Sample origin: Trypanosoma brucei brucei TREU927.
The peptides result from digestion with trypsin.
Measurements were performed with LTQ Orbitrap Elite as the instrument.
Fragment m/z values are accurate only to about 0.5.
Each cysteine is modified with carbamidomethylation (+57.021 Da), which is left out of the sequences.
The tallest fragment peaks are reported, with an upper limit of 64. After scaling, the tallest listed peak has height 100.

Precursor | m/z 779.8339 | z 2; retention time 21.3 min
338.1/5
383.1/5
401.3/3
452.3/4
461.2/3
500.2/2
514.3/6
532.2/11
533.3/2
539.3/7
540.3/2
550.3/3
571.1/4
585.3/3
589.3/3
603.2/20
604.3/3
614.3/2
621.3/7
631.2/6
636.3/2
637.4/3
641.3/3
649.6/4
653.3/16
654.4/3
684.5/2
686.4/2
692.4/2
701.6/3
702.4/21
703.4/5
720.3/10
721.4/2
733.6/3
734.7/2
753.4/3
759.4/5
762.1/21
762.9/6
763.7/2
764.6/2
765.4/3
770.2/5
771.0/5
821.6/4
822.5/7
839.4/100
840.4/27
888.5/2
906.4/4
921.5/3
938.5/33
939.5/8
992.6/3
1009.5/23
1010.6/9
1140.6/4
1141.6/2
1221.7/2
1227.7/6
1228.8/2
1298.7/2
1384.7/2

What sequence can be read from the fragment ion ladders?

For precursor m/z 779.8339 and charge 2+: neutral mass 1557.653 Da.

Series: y; read from: C-terminus; start: water plus a proton (19.018):
y2 338.1: +319.1 = tentatively R + Y, order unknown
y3 452.3: +114.2 = N
y4 539.3: +87.0 = S
y5 653.3: +114.0 = N
y? 839.4: +186.1 = tentatively W, or A + D, or E + G, or S + V, order unknown
y? 938.5: +99.1 = V
y? 1009.5: +71.0 = A
y? 1140.6: +131.1 = M
y? 1227.7: +87.1 = S
y? 1298.7: +71.0 = A
Mass difference, last y ion to MH+: 260.0 = tentatively E + M, or F + L/I, or L/I + M(+15.99), or P + Y, order unknown

b-ion series, N-terminus onward, starting at 1.007 (a proton):
b? 550.3: +549.3 = an unread stretch
b? 621.3: +71.0 = A
b? 720.3: +99.0 = V
b? 906.4: +186.1 = tentatively W, or A + D, or E + G, or S + V, order unknown
b? 1384.7: +478.3 = an unread stretch
From: last b ion; to: whole peptide (MH+ - H2O); difference: 155.9 = R

Between the cleavages of b 1384.7 and y 338.1, by the precursor mass: 163.1 = Y

Together the steps give [260.0]ASMAV[186.1]NSNYR, with each open stretch written as its mass.

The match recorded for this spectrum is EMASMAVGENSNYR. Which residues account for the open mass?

- EM: calculated 260.083, observed 260.0
- GE: calculated 186.064, observed 186.1
Calculated mass 1557.655 Da; observed 1557.653 Da.

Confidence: secure
Matched peaks: 338.1 is y2; 401.3 is b4-H2O; 452.3 is y3; 532.2 is b5-H2O; 539.3 is y4; 540.3 is y4 isotope; 550.3 is b5; 603.2 is b6-H2O; 604.3 is b6-H2O isotope; 621.3 is b6; 636.3 is y5-NH3; 653.3 is y5; 654.4 is y5 isotope; 702.4 is b7-H2O; 703.4 is b7-H2O isotope; 720.3 is b7; 721.4 is b7 isotope; 759.4 is b8-H2O; 765.4 is y6-NH3; 771.0 is precursor-H2O 2+; 822.5 is y7-NH3; 839.4 is y7; 840.4 is y7 isotope; 888.5 is b9-H2O; 906.4 is b9; 921.5 is y8-NH3; 938.5 is y8; 939.5 is y8 isotope; 1009.5 is y9; 1010.6 is y9 isotope; 1140.6 is y10; 1141.6 is y10 isotope; 1227.7 is y11; 1228.8 is y11 isotope; 1298.7 is y12; 1384.7 is b13